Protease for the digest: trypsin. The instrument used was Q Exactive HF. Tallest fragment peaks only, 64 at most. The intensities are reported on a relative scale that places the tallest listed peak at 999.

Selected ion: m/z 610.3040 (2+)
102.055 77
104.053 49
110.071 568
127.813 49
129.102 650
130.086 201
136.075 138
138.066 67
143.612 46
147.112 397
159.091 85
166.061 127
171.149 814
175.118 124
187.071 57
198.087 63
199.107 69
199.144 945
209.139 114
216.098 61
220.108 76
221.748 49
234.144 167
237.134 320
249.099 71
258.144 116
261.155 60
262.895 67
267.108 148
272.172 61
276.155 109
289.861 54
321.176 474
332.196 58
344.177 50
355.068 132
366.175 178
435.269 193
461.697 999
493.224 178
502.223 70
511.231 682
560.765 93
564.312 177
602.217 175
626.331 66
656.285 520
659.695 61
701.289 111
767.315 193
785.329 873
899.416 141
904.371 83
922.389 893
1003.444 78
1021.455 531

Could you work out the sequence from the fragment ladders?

From precursor m/z 610.3040 and charge 2+, the neutral mass comes to 1218.593 Da.

Stepping through the y ions from the C-terminus, beginning from water plus a proton (19.018):
y1 147.112: +128.094 = K
y2 234.144: +87.032 = S
y3 321.176: +87.032 = S
y5 493.224: +172.048 = a mass that would fit D + G
y6 656.285: +163.061 = Y
y7 785.329: +129.044 = E
y8 922.389: +137.060 = H
y9 1021.455: +99.066 = V
From the final y ion to the full peptide (MH+): 198.15 = a mass that would fit V + V

The b series is read from the N-terminus and starts from a proton (1.007):
b2 199.144: +198.137 = a mass that would fit V + V
b4 435.269: +236.125 = a mass that would fit H + V
b5 564.312: +129.043 = E
b? 899.416: +335.104 = unidentified residues
Step from the last b ion to MH+ less water: 302.17 = unidentified residues

Combined: <198.137>VHEY<172.048>SSK. These steps give only the mass of each gap.

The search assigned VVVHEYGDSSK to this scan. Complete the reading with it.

The gap of 198.137 is VV, calculated 198.137.
The gap of 172.048 is GD, calculated 172.048.
Peptide mass: 1218.588 Da (calculated).

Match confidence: 0.99
Explained peaks: y8²⁺ (461.70); b2 (199.14); y8 (922.39); y7 (785.33); a2 (171.15); y9²⁺ (511.23); y1-H2O (129.10); immonium H (110.07); y9 (1021.46); y6 (656.29); y3 (321.18); y1 (147.11); int. VH (237.13); y1-NH3 (130.09); b4 (435.27); y7-H2O (767.32); y5 (493.22); int. VHE (366.18); b5 (564.31); y2 (234.14); int. HE (267.11); b8 (899.42); immonium Y (136.08); int. VH-CO (209.14); y10²⁺ (560.77); y8-H2O (904.37); y9-H2O (1003.44); immonium E (102.06); int. HE-H2O (249.10); y9-H2O²⁺ (502.22)